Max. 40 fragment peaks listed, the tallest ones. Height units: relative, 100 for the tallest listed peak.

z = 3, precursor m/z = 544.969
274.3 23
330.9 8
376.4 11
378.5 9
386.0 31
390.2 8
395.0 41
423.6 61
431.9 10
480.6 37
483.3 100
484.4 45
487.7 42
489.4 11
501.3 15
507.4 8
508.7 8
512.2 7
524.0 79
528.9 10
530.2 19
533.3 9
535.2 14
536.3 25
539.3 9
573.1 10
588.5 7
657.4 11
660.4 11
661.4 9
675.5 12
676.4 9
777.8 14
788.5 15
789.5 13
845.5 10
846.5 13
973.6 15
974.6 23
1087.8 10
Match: (tmt)-TVASSLGQIPM(ox)QR
Est. probability: 99%
Calculated mass: 1631.8868 Da
Intensity explained: 49%
Bond coverage: 5 of 12
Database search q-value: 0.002
Protein: Zinc finger protein 346 (ZNF346, Q9UL40)
Protein positions: 270-282
Neutral mass: 1631.885 Da
Annotated peaks: 274.3 y4^2, 330.9 y5^2, 386.0 b6-H2O^2, 395.0 b6^2 or y6^2, 423.6 b7^2 or y7^2, 483.3 b3-H2O, 487.7 b8^2, 501.3 b3, 539.3 prec-H2O^3, 588.5 b4, 660.4 y5, 675.5 b5, 788.5 b6 or y6, 845.5 b7 or y7, 973.6 b8

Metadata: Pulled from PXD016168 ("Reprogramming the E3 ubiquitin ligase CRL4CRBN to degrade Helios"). Sample: Homo sapiens. Experimental condition: run type: fraction series; strain: Jurkat; material: cells; health: T-cell acute lymphoblastic leukemia cell line; time: 4 hours; tmt channels: vehicle (DMSO) x3, ALV1 1 µM, ALV2 1 µM; fraction: 22. Protein digestion was performed with trypsin. Fragmentation: CID; instrument: Orbitrap Fusion Lumos. Fragment m/z values are accurate only to about 0.5.